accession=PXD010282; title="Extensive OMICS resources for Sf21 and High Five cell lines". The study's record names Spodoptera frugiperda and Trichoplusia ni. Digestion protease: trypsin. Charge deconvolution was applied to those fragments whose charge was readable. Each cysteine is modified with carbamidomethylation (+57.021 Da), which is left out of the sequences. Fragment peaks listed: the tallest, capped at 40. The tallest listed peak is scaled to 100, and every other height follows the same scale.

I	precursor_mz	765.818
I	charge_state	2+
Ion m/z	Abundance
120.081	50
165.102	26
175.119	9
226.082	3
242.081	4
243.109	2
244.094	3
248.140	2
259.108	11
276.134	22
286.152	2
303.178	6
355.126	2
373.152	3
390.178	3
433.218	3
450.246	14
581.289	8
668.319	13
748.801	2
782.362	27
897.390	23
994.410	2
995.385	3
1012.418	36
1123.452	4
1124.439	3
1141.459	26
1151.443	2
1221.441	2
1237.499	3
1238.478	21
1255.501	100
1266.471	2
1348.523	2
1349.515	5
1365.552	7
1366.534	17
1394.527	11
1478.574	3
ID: FQNEDDNSMFQR
Confidence: high, 99%
Alternative assignments: -
Modified residues: none | Molecular formula: C63H91N19O24S | Matched intensity: 87% | Organism: Trichoplusia ni
Peak identities:
- y(1), 175.12
- y(2), 303.18
- y(3), 450.25
- y(4), 581.29
- y(5), 668.32
- y(6), 782.36
- y(7), 897.39
- y(8), 1012.42
- y(9), 1141.46
- y(10), 1255.50
- b(2), 276.13
- b(3), 390.18
- y(2)-17, 286.15
- y(3)-17, 433.22
- y(8)-18, 994.41
- y(8)-17, 995.39
- y(9)-18, 1123.45
- y(9)-17, 1124.44
- y(10)-18, 1237.50
- y(10)-17, 1238.48
- y(11)-18, 1365.55
- y(11)-17, 1366.53
- b(2)-17, 259.11
- b(3)-17, 373.15
- a(2), 248.14
- internal NE-18, 226.08
- internal QN, 243.11
- internal NE, 244.09
- F immonium, 120.08